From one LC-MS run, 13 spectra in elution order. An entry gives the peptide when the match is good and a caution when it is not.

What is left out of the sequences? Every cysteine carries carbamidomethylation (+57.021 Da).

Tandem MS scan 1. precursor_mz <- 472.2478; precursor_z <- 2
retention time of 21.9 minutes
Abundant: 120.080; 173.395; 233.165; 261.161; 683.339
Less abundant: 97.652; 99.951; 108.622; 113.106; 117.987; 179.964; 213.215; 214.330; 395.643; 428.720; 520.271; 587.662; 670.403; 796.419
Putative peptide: FLYAQSSK
Estimated probability: 0.90
Lower-ranked matches: none close
Modifications: none | Formula: C44H66N10O13 | Calculated monoisotopic mass: 942.4811 Da | Intensity explained: 60% | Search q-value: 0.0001 | Protein: Bacterial extracellular solute-binding protein (FEAC_02050, A0A0D8FX36)
Explained peaks:
  120.080 immonium F
  233.165 a2
  261.161 b2
  520.271 y5
  683.339 y6
  796.419 y7

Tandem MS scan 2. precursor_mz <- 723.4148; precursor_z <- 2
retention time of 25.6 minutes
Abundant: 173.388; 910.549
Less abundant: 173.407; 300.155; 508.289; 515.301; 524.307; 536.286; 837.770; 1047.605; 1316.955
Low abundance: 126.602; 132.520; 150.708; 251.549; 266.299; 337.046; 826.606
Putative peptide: GEIVHPVVAQAIGR
Estimated probability: 0.60
Lower-ranked matches: something unlisted (0.40)
Explained peaks:
  300.155 b3
  508.289 a5
  524.307 y10++
  536.286 b5
  910.549 y9
  1047.605 y10

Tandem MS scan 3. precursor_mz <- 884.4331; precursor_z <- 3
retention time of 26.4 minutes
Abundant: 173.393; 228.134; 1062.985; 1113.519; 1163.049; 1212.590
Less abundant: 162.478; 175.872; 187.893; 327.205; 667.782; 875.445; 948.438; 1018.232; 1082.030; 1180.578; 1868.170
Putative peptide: VQVVTGTAPHGQGHETSWSM(+15.99)IVADK
Estimated probability: 0.60
Lower-ranked matches: something unlisted (0.40)
Explained peaks:
  228.134 b2
  327.205 b3
  948.438 y17++
  1062.985 y20++
  1113.519 y21++
  1163.049 y22++
  1212.590 y23++

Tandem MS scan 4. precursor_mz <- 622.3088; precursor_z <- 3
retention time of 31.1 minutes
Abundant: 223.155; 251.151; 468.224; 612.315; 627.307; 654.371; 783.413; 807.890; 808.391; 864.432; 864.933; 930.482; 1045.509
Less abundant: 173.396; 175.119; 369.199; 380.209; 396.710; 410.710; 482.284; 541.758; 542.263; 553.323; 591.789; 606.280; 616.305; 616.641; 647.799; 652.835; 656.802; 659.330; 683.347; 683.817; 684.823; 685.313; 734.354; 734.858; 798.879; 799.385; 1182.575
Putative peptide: HLFVDAHDFETALGHR
Estimated probability: 0.99
Lower-ranked matches: none close
Modifications: none | Formula: C84H121N25O24 | Calculated monoisotopic mass: 1863.9016 Da | Intensity explained: 93% | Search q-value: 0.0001 | Protein: 50S ribosomal protein L25 (rplY, A0A0D8FUX0)
Explained peaks:
  175.119 y1
  223.155 a2
  251.151 b2
  369.199 y3
  380.209 b3-H2O
  410.710 b7++
  468.224 b8++
  482.284 y4
  541.758 b9++
  542.263 b9++ 13C
  553.323 y5
  591.789 y10++
  606.280 b10++
  612.315 b5
  616.305 parent-H2O+++
  616.641 parent-H2O+++ 13C
  627.307 y11++
  647.799 b11-H2O++
  654.371 y6
  656.802 b11++
  683.347 b6
  684.823 y12++
  734.354 y13++
  734.858 y13++ 13C
  783.413 y7
  798.879 y14-H2O++
  799.385 y14-H2O++ 13C
  807.890 y14++
  808.391 y14++ 13C
  864.432 y15++
  864.933 y15++ 13C
  930.482 y8
  1045.509 y9
  1182.575 y10

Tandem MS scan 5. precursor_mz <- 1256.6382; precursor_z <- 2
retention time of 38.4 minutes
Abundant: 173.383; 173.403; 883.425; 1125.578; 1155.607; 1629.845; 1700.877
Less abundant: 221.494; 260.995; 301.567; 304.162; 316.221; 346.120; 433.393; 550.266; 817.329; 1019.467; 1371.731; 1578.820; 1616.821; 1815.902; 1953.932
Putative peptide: YVPISHDAPYLTPGGVLDVVDER
Estimated probability: 0.90
Lower-ranked matches: none close
Modifications: none | Formula: C114H174N28O36 | Calculated monoisotopic mass: 2511.2646 Da | Intensity explained: 50% | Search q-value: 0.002 | Protein: Glutamate decarboxylase (gadB, A0A0D8FW59)
Explained peaks:
  304.162 y2
  883.425 b8
  1125.578 y21++
  1155.607 y11
  1629.845 y15
  1700.877 y16
  1815.902 y17

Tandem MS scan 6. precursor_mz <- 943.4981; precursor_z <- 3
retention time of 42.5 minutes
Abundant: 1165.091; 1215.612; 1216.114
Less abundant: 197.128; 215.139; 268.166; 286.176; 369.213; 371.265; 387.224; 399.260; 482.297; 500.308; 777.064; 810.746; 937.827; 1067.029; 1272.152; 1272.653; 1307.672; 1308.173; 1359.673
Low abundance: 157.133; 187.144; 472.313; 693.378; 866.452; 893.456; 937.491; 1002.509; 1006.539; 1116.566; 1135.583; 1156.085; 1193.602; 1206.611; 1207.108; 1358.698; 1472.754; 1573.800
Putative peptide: LTAITPVEDTTLTLSHELAESTTSLGK
Estimated probability: 0.99
Lower-ranked matches: none close
Modifications: none | Formula: C122H206N30O46 | Calculated monoisotopic mass: 2827.4702 Da | Intensity explained: 92% | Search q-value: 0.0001 | Protein: Uncharacterized protein (FEAC_25880, A0A0D8FQY1)
Explained peaks:
  187.144 a2
  197.128 b2-H2O
  215.139 b2
  268.166 b3-H2O
  286.176 b3
  371.265 a4
  387.224 y4-NH3
  399.260 b4
  472.313 a5
  482.297 b5-H2O
  500.308 b5
  693.378 y7
  893.456 y9
  937.491 parent-H2O+++
  937.827 parent-NH3+++
  1002.509 y19++
  1006.539 y10
  1067.029 y20++
  1116.566 y21++
  1135.583 y11
  1156.085 y22-H2O++
  1165.091 y22++
  1206.611 y23-H2O++
  1207.108 y23-NH3++
  1215.612 y23++
  1216.114 y23++ 13C
  1272.152 y24++
  1272.653 y12
  1307.672 y25++
  1308.173 y25++ 13C
  1359.673 y13
  1472.754 y14
  1573.800 y15

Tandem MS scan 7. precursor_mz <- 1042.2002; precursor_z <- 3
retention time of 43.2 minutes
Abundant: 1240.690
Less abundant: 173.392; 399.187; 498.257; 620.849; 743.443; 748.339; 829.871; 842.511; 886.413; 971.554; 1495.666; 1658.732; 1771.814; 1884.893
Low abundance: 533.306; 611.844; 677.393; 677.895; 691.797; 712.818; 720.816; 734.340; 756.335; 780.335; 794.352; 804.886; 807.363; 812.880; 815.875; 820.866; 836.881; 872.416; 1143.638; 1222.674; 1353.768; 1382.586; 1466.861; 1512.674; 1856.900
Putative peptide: FADEAYAVERDDLYLIPTAEVPLTSLGR
Estimated probability: 0.90
Lower-ranked matches: none close
Modifications: none | Formula: C141H218N34O46 | Calculated monoisotopic mass: 3123.5764 Da | Intensity explained: 89% | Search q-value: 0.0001 | Protein: Serine--tRNA ligase (serS, A0A0D8FR43)
Explained peaks:
  399.187 PTAE internal
  498.257 PTAEV internal
  533.306 y5
  611.844 y12-H2O++
  620.849 y12++
  677.393 y13++
  677.895 y13++ 13C
  691.797 b12++
  743.443 y7
  748.339 b13++
  820.866 b14-H2O++
  829.871 b14++
  842.511 y8
  886.413 b15++
  971.554 y9
  1143.638 y11
  1222.674 y12-H2O
  1240.690 y12
  1353.768 y13
  1382.586 b12
  1466.861 y14
  1495.666 b13
  1658.732 b14
  1771.814 b15
  1856.900 a16
  1884.893 b16

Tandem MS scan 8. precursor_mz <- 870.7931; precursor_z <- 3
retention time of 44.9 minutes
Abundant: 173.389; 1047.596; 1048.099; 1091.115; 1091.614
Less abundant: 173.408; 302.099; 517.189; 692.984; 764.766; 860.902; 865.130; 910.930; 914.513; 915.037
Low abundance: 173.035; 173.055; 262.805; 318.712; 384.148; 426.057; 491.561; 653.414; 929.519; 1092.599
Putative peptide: DGEQSPGISLDVLEKLEIAEQLAR
Estimated probability: 0.60
Lower-ranked matches: something unlisted (0.40)
Explained peaks:
  173.055 b2
  302.099 b3
  517.189 b5
  865.130 parent-NH3+++
  929.519 y8
  1047.596 y19++
  1048.099 y19++ 13C
  1091.115 y20++
  1091.614 y20++ 13C

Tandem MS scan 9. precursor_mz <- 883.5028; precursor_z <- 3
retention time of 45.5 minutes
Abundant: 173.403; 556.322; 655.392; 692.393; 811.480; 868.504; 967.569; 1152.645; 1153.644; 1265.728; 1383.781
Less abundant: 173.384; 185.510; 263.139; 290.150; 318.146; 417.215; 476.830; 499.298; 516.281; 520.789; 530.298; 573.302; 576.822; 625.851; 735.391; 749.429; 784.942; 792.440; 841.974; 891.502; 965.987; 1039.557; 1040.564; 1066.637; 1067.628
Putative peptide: GYSPLHASLLLLPGYVVGGVVGPIGGR
Estimated probability: 0.90
Lower-ranked matches: none close
Modifications: none | Formula: C124H198N32O32 | Calculated monoisotopic mass: 2647.4850 Da | Intensity explained: 77% | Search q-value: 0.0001 | Protein: Antiseptic resistance protein (qacA1, A0A0D8FS87)
Explained peaks:
  263.139 YV internal
  318.146 PGY internal
  417.215 PGYV internal
  499.298 y5
  516.281 PGYVV internal
  556.322 y6
  573.302 PGYVVG internal
  576.822 b11++
  655.392 y7
  692.393 y15++
  811.480 y9
  868.504 y10
  967.569 y11
  1039.557 b10
  1066.637 y12
  1152.645 b11
  1153.644 b11 13C
  1265.728 b12
  1383.781 y15

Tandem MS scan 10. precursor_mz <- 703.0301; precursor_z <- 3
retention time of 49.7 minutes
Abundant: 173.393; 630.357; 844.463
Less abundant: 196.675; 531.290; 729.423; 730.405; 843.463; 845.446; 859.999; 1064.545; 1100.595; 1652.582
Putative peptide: DLKEMLIAEGYDVVADLGR
Estimated probability: 0.90
Lower-ranked matches: none close
Modifications: none | Formula: C92H151N23O31S | Calculated monoisotopic mass: 2106.0667 Da | Intensity explained: 43% | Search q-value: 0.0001 | Protein: Putative transcriptional regulatory protein pdtaR (pdtaR, A0A0D8FS13)
Explained peaks:
  531.290 y5
  630.357 y6
  729.423 y7
  843.463 b7
  844.463 y8
  1064.545 y10

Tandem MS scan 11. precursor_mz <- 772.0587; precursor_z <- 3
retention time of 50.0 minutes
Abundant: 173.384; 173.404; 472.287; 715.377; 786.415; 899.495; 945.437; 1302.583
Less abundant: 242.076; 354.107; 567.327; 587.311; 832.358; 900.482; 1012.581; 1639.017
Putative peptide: MADQISDAILDEILAQDPISR
Estimated probability: 0.90
Lower-ranked matches: none close
Modifications: none | Formula: C98H164N26O36S | Calculated monoisotopic mass: 2313.1522 Da | Intensity explained: 57% | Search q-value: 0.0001 | Protein: S-adenosylmethionine synthase (metK, A0A0D8FST6)
Explained peaks:
  472.287 y4
  587.311 y5
  715.377 y6
  786.415 y7
  832.358 b8
  899.495 y8
  945.437 b9
  1012.581 y9
  1302.583 b12

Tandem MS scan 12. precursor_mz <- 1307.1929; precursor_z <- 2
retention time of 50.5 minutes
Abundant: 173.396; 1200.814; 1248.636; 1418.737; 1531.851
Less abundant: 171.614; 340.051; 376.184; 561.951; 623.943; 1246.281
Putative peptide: IQSLSPEEVVLAVDLVNADEFVAR
Estimated probability: 0.60
Lower-ranked matches: something unlisted (0.40)
Explained peaks:
  1248.636 y11
  1418.737 y13

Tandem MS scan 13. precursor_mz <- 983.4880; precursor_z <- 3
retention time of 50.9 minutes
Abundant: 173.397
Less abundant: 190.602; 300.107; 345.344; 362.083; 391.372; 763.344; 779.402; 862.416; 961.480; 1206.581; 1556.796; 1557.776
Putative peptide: LSTMEMESALLSVPGVAEAAVVGVDDETK
Estimated probability: 0.60
Lower-ranked matches: something unlisted (0.40)
Explained peaks:
  763.344 y7
  862.416 y8
  961.480 y9
  1206.581 b11
  1556.796 y16

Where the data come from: Sample source (organism): Ferrimicrobium acidiphilum DSM 19497. Sample details: run type: fraction series; strain: DSM 19497; material: cells; fraction: basic reverse phase fraction 11. The proteins were cleaved with trypsin. MS/MS on Orbitrap Fusion, fragmentation by HCD.